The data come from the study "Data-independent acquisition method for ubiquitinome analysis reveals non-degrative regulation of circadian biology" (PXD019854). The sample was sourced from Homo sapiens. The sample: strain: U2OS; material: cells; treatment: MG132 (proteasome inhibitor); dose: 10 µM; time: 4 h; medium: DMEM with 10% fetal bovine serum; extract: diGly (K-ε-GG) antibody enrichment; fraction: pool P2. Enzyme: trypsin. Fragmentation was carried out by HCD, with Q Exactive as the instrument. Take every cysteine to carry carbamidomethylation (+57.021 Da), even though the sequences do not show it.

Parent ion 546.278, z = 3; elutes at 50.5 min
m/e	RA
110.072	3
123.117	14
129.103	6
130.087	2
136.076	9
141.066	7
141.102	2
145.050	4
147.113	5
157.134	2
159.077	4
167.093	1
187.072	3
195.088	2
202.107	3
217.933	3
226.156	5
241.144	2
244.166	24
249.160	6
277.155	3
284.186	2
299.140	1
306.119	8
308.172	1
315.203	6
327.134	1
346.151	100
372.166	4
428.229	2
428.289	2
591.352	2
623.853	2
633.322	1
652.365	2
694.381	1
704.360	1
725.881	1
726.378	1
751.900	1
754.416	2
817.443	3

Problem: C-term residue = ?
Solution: That is lysine (K).

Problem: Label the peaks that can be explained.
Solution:
| m/z | ion |
|---|---|
| 110.07 | imm H |
| 129.10 | y(1)-H2O |
| 130.09 | y(1)-NH3 |
| 136.08 | imm Y |
| 147.11 | y(1) |
| 159.08 | a(2) |
| 187.07 | b(2) |
| 226.16 | y(2)-H2O |
| 244.17 | y(2) |
| 308.17 | int. GHL |
| 315.20 | y(3) |
| 327.13 | b(4)-CH4SO |
| 428.29 | y(4) |
| 591.35 | y(5) |
| 623.85 | y(9)++ |
| 652.37 | y(10)++ |
| 725.88 | y(11)++ |
| 726.38 | y(11)++ isotope |
| 754.42 | y(6) |

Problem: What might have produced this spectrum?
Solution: ADM[+15.9949]GHLK[+114.0429]YYLAPK
Match confidence: 99%